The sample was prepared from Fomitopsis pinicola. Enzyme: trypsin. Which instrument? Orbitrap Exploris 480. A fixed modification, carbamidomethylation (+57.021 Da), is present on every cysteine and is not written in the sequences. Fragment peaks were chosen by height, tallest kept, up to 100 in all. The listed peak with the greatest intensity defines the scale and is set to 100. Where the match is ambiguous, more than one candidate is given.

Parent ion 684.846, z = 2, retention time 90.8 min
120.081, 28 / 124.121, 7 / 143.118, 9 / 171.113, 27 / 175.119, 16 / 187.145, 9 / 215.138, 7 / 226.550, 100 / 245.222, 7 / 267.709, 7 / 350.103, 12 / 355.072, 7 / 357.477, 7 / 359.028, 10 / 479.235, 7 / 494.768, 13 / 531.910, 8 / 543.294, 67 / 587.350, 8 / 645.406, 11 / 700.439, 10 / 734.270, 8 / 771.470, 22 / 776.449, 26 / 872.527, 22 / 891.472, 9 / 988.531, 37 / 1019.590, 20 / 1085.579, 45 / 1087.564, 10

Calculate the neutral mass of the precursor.
The expression (m/z − 1.00728) × 2 evaluates to 1367.677 Da.

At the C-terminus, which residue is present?
R, that is, arginine.

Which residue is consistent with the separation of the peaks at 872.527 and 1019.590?
The difference is 147.063, which corresponds to phenylalanine (F), residue mass 147.068.

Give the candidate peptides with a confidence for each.
SDM[Oxidation]FTALDALLR (99%)

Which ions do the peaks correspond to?
F immonium = 120.081 | y1 = 175.119 | b3 = 350.103 | y5 = 587.350 | y6 = 700.439 | y7 = 771.470 | y8 = 872.527 | y9 = 1019.590
Further peaks fit a co-eluting peptide: AVIPPDMPLFLR [z=2] - b2 = 171.113 | y5 = 645.406 | y6 = 776.449 | y8 = 988.531 | y9 = 1085.579